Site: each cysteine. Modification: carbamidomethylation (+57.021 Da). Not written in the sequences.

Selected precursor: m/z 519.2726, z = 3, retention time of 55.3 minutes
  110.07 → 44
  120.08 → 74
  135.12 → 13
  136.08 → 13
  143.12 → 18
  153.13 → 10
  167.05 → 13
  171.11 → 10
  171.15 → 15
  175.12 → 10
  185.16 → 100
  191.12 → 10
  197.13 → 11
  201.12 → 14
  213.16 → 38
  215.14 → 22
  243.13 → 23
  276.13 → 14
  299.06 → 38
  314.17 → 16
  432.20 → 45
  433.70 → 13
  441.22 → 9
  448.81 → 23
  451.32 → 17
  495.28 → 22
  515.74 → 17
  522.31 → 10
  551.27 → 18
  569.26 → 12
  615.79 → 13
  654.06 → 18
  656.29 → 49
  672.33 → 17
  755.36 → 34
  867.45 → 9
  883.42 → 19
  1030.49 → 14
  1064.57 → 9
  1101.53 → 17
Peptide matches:
1. LVLEAFQVSHPCR (confidence 99%)
Modified residues: only the fixed ones
Molecular formula: C69H110N20O19S
Bond coverage: 10 of 12
Source protein: Maleylacetoacetate isomerase (GSTZ1, O43708)
Protein positions: 194-206
Protein's organism: Homo sapiens
Neutral mass: 1554.796 Da
Residues the ladder does not order: L1-V2, P11-C12
Ions assigned: 175.12: y_1 | 432.20: y_3 | 569.26: y_4 | 656.29: y_5 | 755.36: y_6 | 883.42: y_7 | 1030.49: y_8 | 515.74: y_8²⁺ | 1101.53: y_9 | 551.27: y_9²⁺ | 615.79: y_10²⁺ | 672.33: y_11²⁺ | 213.16: b_2 | 433.70: y_7-NH3²⁺ | 185.16: a_2 | 215.14: internal-LE-CO | 243.13: internal-LE | 276.13: internal-FQ | 314.17: internal-LEA | 110.07: imm(H) | 120.08: imm(F)

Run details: organism=Homo sapiens. Sample conditions: strain: HCA2-hTert; material: primary fibroblasts; genotype: ATG7 knockout; treatment: heavy SILAC labeling (13C6 Arg, 13C6 Lys); time: 4 days of labeling; medium: SILAC MEM with 15% dialyzed FBS; setting: confluent quiescent culture. Spectra were acquired by HCD fragmentation.